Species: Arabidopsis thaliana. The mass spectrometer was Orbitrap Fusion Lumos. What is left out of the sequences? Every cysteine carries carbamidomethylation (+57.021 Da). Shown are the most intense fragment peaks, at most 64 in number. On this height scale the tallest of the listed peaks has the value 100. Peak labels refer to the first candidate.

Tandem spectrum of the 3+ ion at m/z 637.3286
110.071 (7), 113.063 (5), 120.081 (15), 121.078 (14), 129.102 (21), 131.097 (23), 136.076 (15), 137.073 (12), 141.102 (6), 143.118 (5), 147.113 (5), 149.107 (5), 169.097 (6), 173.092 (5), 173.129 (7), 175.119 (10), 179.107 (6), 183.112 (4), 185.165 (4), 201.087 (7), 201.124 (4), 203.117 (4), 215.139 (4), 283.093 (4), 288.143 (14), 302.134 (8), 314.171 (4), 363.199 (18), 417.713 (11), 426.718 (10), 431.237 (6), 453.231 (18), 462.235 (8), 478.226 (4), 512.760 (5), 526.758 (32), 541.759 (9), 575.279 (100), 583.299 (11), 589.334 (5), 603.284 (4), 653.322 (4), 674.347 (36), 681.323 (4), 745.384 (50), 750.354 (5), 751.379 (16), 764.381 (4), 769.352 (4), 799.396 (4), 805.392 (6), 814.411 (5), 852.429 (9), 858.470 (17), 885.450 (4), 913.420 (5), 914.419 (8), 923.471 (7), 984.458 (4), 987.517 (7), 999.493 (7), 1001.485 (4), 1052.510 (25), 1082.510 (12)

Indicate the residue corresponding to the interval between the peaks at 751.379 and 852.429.
Gap 101.050: threonine (T), residue mass 101.048.

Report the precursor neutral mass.
Computed: 1908.964 Da. Method: (m/z − 1.00728) × 3.

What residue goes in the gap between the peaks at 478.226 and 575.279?
The peaks are 97.053 apart, matching proline (P) with residue mass 97.053.

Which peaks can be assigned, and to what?
175.119 [y1 +R], 363.199 [y3 +ST], 478.226 [y4 +D], 575.279 [y5 +P], 288.143 [y5 2+], 674.347 [y6 +V], 745.384 [y7 +A], 858.470 [y8 +L], 987.517 [y9 +E], 751.379 [b7], 852.429 [b8 +T], 426.718 [b8 2+], 923.471 [b9 +A], 462.235 [b9 2+], 1052.510 [b10 +E], 526.758 [b10 2+], 583.299 [b11 2+ +L], 417.713 [b8-H2O 2+], 453.231 [b9-H2O 2+], 173.092 [internal-TA], 201.087 [internal-AE], 215.139 [internal-IT], 302.134 [internal-TAE], 314.171 [internal-AEL], 120.081 [imm(F)]

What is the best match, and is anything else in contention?
1. M[+15.9949]GKFTGITAELAVPDSTR (99%)

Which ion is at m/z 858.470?
The peak at m/z 858.470 is y8: the last 8 residues (LAVPDSTR), charge 1+.

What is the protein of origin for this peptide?
DEAD-box ATP-dependent RNA helicase 38 (RH38, Q93ZG7), residues 185 to 202.

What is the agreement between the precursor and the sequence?
The theoretical value, m/z 637.3278, yields a relative error of +1.3 ppm.